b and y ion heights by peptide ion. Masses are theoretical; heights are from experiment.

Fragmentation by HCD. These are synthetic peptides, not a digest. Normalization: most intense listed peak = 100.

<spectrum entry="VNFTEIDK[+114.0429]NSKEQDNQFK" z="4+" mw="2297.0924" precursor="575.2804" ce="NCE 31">
<masses>147.113 214.119 294.181 361.187 462.235 493.911 518.757 532.253 536.283 562.273 569.948 588.288 591.277 612.962 619.294 646.645 651.310 695.668 733.682 740.363 779.368 797.876 854.418 908.411 918.940 969.464 1036.506 1123.538 1237.581</masses>
<heights>15.0 54.0 16.0 5.0 3.0 8.0 8.0 6.0 27.0 16.0 12.0 6.0 4.0 5.0 37.0 21.0 16.0 22.0 3.0 40.0 13.0 84.0 93.0 20.0 88.0 100.0 6.0 4.0 4.0</heights>
<assignment>"y1" "b2" "y2" "b3" "b4" "y11^3" "y8^2" "y12^3" "y4" "y9^2" "y13^3" "b9^2" "b5" "y14^3" "y10^2" "y15^3" "y5" "y16^3" "y17^3" "y11^2" "y6" "y12^2" "y13^2" "y7" "y14^2" "y15^2" "y8" "y9" "y10"</assignment>
</spectrum>

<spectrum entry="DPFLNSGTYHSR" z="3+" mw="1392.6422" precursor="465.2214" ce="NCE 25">
<masses>175.119 200.109 213.087 262.151 281.640 332.164 360.155 360.675 399.210 404.191 461.212 473.239 517.754 562.273 587.282 591.289 639.815 663.321 720.342 807.374 832.384 921.417</masses>
<heights>6.0 4.0 29.0 11.0 5.0 4.0 31.0 8.0 18.0 24.0 100.0 7.0 81.0 14.0 2.0 70.0 4.0 8.0 12.0 14.0 1.0 17.0</heights>
<assignment>"y1" "y3^2" "b2" "y2" "y4^2" "y5^2" "b3" "y6^2" "y3" "y7^2" "y8^2" "b4" "y9^2" "y4" "b5" "y10^2" "y11^2" "y5" "y6" "y7" "b8" "y8"</assignment>
</spectrum>

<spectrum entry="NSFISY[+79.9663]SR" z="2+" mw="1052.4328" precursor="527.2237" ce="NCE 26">
<masses>175.119 202.082 262.151 349.151 353.152 426.686 462.235 470.202 505.181 592.213 705.297 852.365 939.397</masses>
<heights>2.0 26.0 3.0 40.0 4.0 5.0 4.0 2.0 12.0 100.0 92.0 53.0 5.0</heights>
<assignment>"y1" "b2" "y2" "b3" "y5^2" "y6^2" "b4" "y7^2" "y3" "y4" "y5" "y6" "y7"</assignment>
</spectrum>

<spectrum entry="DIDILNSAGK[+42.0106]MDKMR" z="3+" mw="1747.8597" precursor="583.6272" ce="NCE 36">
<masses>175.119 229.118 306.159 344.145 434.254 454.228 489.747 533.263 549.281 590.284 646.826 680.322 703.368 760.882 850.427 907.449 978.486 1065.518 1179.561 1292.645</masses>
<heights>20.0 100.0 11.0 54.0 43.0 20.0 18.0 32.0 19.0 35.0 34.0 40.0 9.0 12.0 18.0 82.0 51.0 57.0 48.0 11.0</heights>
<assignment>"y1" "b2" "y2" "b3" "y3" "y7^2" "y8^2" "y9^2" "y4" "y10^2" "y11^2" "y5" "y12^2" "y13^2" "y6" "y7" "y8" "y9" "y10" "y11"</assignment>
</spectrum>

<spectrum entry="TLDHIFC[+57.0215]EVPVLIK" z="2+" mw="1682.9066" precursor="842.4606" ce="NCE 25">
<masses>147.113 215.139 260.197 373.281 467.225 472.349 558.263 569.402 580.309 606.790 656.324 668.471 677.881 712.866 727.377 735.395 769.408 791.937 797.513 887.408 957.544 1016.451 1104.612 1115.519 1217.696 1311.640 1354.755 1424.724 1469.782 1537.808</masses>
<heights>15.0 1.0 20.0 17.0 38.0 1.0 16.0 48.0 60.0 20.0 22.0 10.0 50.0 14.0 20.0 53.0 6.0 5.0 9.0 8.0 26.0 18.0 100.0 66.0 32.0 23.0 2.0 25.0 6.0 11.0</heights>
<assignment>"y1" "b2" "y2" "y3" "b4" "y4" "b9^2" "y5" "b5" "b10^2" "b11^2" "y6" "y11^2" "b12^2" "b6" "y12^2" "b13^2" "y13^2" "y7" "b7" "y8" "b8" "y9" "b9" "y10" "b11" "y11" "b12" "y12" "b13"</assignment>
</spectrum>